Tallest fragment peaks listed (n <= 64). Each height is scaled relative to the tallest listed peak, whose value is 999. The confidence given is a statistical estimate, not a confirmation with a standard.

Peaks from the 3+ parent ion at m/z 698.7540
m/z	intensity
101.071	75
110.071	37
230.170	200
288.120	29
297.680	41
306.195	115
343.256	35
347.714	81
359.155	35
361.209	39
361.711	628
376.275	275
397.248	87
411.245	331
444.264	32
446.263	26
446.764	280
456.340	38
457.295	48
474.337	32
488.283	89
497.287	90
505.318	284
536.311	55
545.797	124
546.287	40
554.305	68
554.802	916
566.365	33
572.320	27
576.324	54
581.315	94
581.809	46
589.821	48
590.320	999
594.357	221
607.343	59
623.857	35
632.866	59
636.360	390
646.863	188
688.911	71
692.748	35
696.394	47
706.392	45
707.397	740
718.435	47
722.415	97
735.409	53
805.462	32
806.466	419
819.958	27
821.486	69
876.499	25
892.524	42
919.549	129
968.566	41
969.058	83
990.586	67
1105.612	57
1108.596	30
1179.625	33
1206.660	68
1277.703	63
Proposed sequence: [+229.1629]-LIFDGNEETLK[+229.1629]K[+229.1629]
Confidence: 0.90
Modifications: a TMT 6/10/11-plex tag on the N-terminus, a TMT 6/10/11-plex tag on K11 and a TMT 6/10/11-plex tag on K12 | Mass error: +2.9 ppm | Matched intensity: 9% | Cleavages seen: 5 of 11 | Protein match: Carnitine O-palmitoyltransferase 2, mitochondrial (Cpt2, P18886) | Residues: 306-317 | Measured neutral mass: 2093.240 Da
Fragment matches: tag ion at 230.17, b1 at 343.26, y1 at 376.28, b2 at 456.34, y4(2+) at 474.34, y8(2+) at 688.91, p-18(3+) at 692.75, b4 at 718.44, y10(2+) at 819.96, y11(2+) at 876.50

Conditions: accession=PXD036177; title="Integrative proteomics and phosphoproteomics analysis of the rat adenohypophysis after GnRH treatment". Sample origin: Rattus norvegicus. The sample: material: adenohypophysis; multiplexed conditions: negative control and GnRH (gonadorelin) treated. Enzyme used for proteolysis: trypsin. The spectra come from Q Exactive HF, and fragmentation was by HCD.